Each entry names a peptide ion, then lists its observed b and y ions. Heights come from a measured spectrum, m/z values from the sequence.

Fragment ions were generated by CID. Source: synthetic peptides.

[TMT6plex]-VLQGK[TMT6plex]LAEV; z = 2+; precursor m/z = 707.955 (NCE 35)
329.239 | 13 [b1]
442.323 | 10 [b2]
492.834 | 20 [b5^2]
543.840 | 1 [y8^2]
549.376 | 68 [b6^2]
570.381 | 14 [b3]
584.895 | 40 [b7^2]
627.403 | 8 [b4]
649.416 | 100 [b8^2]
788.508 | 2 [y5]
845.529 | 14 [y6]
973.588 | 11 [y7]
984.661 | 1 [b5]
1086.672 | 23 [y8]
1097.745 | 3 [b6]
1168.782 | 1 [b7]

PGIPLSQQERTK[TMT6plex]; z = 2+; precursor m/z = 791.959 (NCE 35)
268.166 | 1 [b3]
365.218 | 2 [b4]
376.276 | 3 [y1]
477.323 | 4 [y2]
478.302 | 3 [b5]
553.801 | 2 [b10^2]
633.424 | 8 [y3]
658.380 | 100 [y9^2]
693.393 | 1 [b7]
714.922 | 5 [y10^2]
743.433 | 6 [y11^2]
762.467 | 9 [y4]
890.526 | 2 [y5]
950.494 | 2 [b9]
1018.584 | 1 [y6]
1105.616 | 2 [y7]
1106.595 | 9 [b10]
1315.753 | 4 [y9]
1428.837 | 9 [y10]

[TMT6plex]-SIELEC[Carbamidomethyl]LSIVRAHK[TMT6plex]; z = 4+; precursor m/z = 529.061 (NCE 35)
347.224 | 9 [y7^3]
370.740 | 6 [y4^2]
376.276 | 11 [y1]
384.919 | 11 [y8^3]
420.274 | 25 [y5^2]
430.286 | 12 [b2]
438.262 | 37 [y9^3]
476.816 | 46 [y6^2]
513.335 | 88 [y2]
518.971 | 5 [y11^3]
520.332 | 100 [y7^2]
559.329 | 34 [b3]
576.874 | 44 [y8^2]
579.989 | 6 [b13^3]
584.372 | 3 [y3]
599.680 | 2 [y13^3]
656.890 | 83 [y9^2]
672.413 | 31 [b4]
721.411 | 17 [y10^2]
765.432 | 1 [b11^2]
777.953 | 2 [y11^2]
800.950 | 4 [b12^2]
801.456 | 27 [b5]
961.486 | 11 [b6]

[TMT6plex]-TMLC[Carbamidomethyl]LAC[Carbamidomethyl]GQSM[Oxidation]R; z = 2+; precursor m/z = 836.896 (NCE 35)
331.218 | 50 [b1]
377.652 | 50 [y6^2]
462.258 | 100 [b2]
575.342 | 100 [b3]
594.266 | 25 [y5]
735.373 | 75 [b4]
754.297 | 50 [y6]
848.457 | 100 [b5]
919.494 | 100 [b6]
938.418 | 25 [y8]
1079.525 | 100 [b7]
1098.449 | 75 [y9]
1211.533 | 50 [y10]
1264.605 | 50 [b9]
1342.573 | 25 [y11]
1498.672 | 25 [b11]

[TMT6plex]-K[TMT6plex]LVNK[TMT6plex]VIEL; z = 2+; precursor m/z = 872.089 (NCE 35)
587.428 | 16 [b1]
635.944 | 48 [b5^2]
685.479 | 73 [b6^2]
700.512 | 8 [b2]
742.021 | 69 [b7^2]
799.581 | 10 [b3]
806.542 | 100 [b8^2]
830.555 | 4 [y5]
913.624 | 6 [b4]
944.598 | 9 [y6]
1043.666 | 7 [y7]
1156.750 | 13 [y8]

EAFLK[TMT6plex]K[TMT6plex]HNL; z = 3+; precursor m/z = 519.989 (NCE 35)
201.087 | 8 [b2]
246.145 | 25 [y2]
348.155 | 25 [b3]
370.734 | 25 [y4^2]
383.204 | 50 [y3]
409.752 | 33 [b5^2]
461.239 | 42 [b4]
549.363 | 75 [y5^2]
588.381 | 100 [b6^2]
605.905 | 58 [y6^2]
656.911 | 75 [b7^2]
679.440 | 33 [y7^2]
713.932 | 8 [b8^2]
714.958 | 17 [y8^2]
740.462 | 33 [y4]
818.497 | 8 [b5]

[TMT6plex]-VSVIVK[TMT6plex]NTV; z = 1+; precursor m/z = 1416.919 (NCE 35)
416.271 | 4 [b2]
515.339 | 16 [b3]
628.423 | 31 [b4]
690.435 | 30 [y4]
727.492 | 33 [b5]
789.503 | 25 [y5]
902.587 | 21 [y6]
1001.656 | 9 [y7]
1084.749 | 96 [b6]
1088.688 | 52 [y8]
1198.792 | 100 [b7]
1299.840 | 52 [b8]

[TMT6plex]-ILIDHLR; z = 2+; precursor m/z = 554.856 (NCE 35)
175.119 | 6 [y1]
288.203 | 1 [y2]
343.254 | 7 [b1]
411.258 | 9 [b5^2]
425.262 | 87 [y3]
456.338 | 6 [b2]
467.800 | 4 [b6^2]
540.289 | 3 [y4]
569.422 | 3 [b3]
653.373 | 5 [y5]
684.449 | 100 [b4]
766.457 | 11 [y6]
821.508 | 7 [b5]
934.592 | 6 [b6]

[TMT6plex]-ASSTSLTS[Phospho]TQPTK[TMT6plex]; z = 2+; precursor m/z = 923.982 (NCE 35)
301.207 | 5 [b1]
376.276 | 20 [y1]
388.239 | 6 [b2]
475.271 | 8 [b3]
477.323 | 3 [y2]
574.376 | 100 [y3]
576.319 | 15 [b4]
663.351 | 15 [b5]
686.850 | 3 [y10^2]
702.435 | 10 [y4]
730.366 | 2 [y11^2]
773.882 | 2 [y12^2]
776.435 | 30 [b6]
803.482 | 50 [y5]
877.483 | 33 [b7]
970.481 | 7 [y6]
1071.528 | 7 [y7]
1184.613 | 4 [y8]
1271.645 | 8 [y9]
1273.587 | 32 [b10]
1372.692 | 3 [y10]
1459.724 | 2 [y11]
1471.688 | 1 [b12]
1546.756 | 4 [y12]

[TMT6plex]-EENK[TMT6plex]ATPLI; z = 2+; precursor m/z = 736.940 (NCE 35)
342.239 | 7 [y3]
359.213 | 4 [b1]
443.286 | 2 [y4]
480.282 | 9 [b4^2]
488.255 | 6 [b2]
515.800 | 26 [b5^2]
557.837 | 1 [y8^2]
566.324 | 100 [b6^2]
602.298 | 2 [b3]
614.851 | 6 [b7^2]
671.393 | 88 [b8^2]
871.581 | 2 [y6]
959.556 | 3 [b4]
985.624 | 7 [y7]
1030.593 | 7 [b5]
1114.667 | 6 [y8]
1131.641 | 25 [b6]

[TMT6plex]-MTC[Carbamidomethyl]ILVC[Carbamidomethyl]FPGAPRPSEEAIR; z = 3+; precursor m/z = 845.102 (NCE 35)
288.203 | 4 [y2]
359.240 | 25 [y3]
361.211 | 14 [b1]
401.209 | 2 [y7^2]
462.258 | 11 [b2]
479.259 | 3 [y8^2]
488.283 | 22 [y4]
527.786 | 10 [y9^2]
563.304 | 4 [y10^2]
591.815 | 5 [y11^2]
617.325 | 5 [y5]
622.289 | 32 [b3]
640.341 | 22 [y12^2]
704.357 | 6 [y6]
713.875 | 14 [y13^2]
735.373 | 60 [b4]
793.891 | 16 [y14^2]
801.410 | 55 [y7]
848.457 | 26 [b5]
866.949 | 22 [b13^2]
899.967 | 56 [y16^2]
947.526 | 40 [b6]
956.509 | 19 [y17^2]
957.511 | 7 [y8]
958.991 | 4 [b15^2]
1023.512 | 55 [b16^2]
1036.524 | 35 [y18^2]
1054.564 | 4 [y9]
1087.048 | 80 [y19^2]
1088.034 | 100 [b17^2]
1107.556 | 15 [b7]
1123.552 | 53 [b18^2]
1125.601 | 4 [y10]
1180.094 | 36 [b19^2]
1182.623 | 2 [y11]
1254.625 | 12 [b8]
1279.675 | 4 [y12]
1408.699 | 1 [b10]
1479.736 | 3 [b11]

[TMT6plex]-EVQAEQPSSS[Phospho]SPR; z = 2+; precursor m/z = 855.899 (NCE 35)
272.172 | 12 [y2]
350.637 | 3 [y6^2]
359.213 | 59 [b1]
399.163 | 1 [y7^2]
458.281 | 22 [b2]
463.192 | 7 [y8^2]
526.202 | 3 [y4]
527.714 | 2 [y9^2]
563.232 | 2 [y10^2]
586.340 | 27 [b3]
613.234 | 10 [y5]
627.262 | 7 [y11^2]
657.377 | 29 [b4]
700.266 | 21 [y6]
786.419 | 89 [b5]
914.478 | 100 [b6]
925.378 | 2 [y8]
1011.531 | 5 [b7]
1054.420 | 5 [y9]
1098.563 | 15 [b8]
1125.457 | 10 [y10]
1185.595 | 7 [b9]
1253.516 | 1 [y11]
1352.593 | 10 [b10]
1439.625 | 2 [b11]
1536.678 | 7 [b12]

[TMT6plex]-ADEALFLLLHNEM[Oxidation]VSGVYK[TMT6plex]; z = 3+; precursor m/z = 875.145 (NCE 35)
376.276 | 29 [y1]
416.234 | 47 [b2]
539.339 | 71 [y2]
545.277 | 12 [b3]
616.314 | 18 [b4]
638.407 | 18 [y3]
676.892 | 35 [b10^2]
695.429 | 71 [y4]
704.858 | 65 [y10^2]
729.398 | 65 [b5]
733.914 | 41 [b11^2]
761.400 | 12 [y11^2]
782.461 | 94 [y5]
798.435 | 100 [b12^2]
817.942 | 18 [y12^2]
876.466 | 6 [b6]
881.529 | 18 [y6]
921.487 | 59 [b14^2]
965.003 | 29 [b15^2]
989.551 | 53 [b7]
993.514 | 12 [b16^2]
1028.565 | 29 [y7]
1043.048 | 53 [b17^2]
1102.635 | 65 [b8]
1104.600 | 18 [y17^2]
1124.580 | 29 [b18^2]
1157.607 | 29 [y8]
1215.719 | 65 [b9]
1271.650 | 47 [y9]
1408.709 | 18 [y10]